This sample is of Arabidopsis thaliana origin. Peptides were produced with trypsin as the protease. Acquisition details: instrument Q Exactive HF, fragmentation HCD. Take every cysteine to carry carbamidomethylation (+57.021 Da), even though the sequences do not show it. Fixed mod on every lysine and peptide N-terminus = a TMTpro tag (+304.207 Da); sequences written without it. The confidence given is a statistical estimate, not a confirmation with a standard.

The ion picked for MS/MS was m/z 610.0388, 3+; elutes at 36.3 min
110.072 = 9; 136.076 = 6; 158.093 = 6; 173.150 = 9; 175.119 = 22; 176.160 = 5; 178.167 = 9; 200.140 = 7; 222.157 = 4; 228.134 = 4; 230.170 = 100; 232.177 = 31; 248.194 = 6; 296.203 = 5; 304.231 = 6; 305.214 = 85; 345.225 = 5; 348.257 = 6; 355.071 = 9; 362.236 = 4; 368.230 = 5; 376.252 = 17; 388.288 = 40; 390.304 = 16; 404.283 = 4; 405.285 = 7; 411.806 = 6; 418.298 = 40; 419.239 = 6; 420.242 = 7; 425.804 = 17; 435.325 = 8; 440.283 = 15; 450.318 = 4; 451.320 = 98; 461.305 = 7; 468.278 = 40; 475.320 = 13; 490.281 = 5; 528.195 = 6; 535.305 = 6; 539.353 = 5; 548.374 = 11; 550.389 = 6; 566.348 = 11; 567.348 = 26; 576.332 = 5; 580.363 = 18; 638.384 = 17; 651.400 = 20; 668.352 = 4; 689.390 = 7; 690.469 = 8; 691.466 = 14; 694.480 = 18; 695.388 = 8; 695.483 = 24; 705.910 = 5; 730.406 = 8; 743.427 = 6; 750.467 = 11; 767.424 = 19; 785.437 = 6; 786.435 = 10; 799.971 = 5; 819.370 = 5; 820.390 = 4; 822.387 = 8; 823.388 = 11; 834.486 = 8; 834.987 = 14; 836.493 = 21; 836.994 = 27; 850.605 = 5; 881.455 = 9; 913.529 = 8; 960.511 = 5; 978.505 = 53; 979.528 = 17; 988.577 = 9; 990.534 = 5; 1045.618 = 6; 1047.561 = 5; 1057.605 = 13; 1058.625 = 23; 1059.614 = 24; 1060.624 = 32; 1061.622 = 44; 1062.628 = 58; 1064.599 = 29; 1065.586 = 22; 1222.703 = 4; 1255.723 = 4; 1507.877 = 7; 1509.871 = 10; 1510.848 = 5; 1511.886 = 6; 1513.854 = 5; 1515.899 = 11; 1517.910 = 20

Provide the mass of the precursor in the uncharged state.
By the relation M = (m/z − 1.00728) × 3, M is 1827.095 Da.

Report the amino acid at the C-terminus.
K, lysine.

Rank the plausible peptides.
* LKPGEEDK: 98%

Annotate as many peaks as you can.
305.21 intact tag | 390.30 a1 | 418.30 b1 | 425.80 b2++ | 451.32 y1 | 566.35 y2 | 695.39 y3 | 705.91 y7++ | 850.61 b2 | 881.46 y5 | 978.51 y6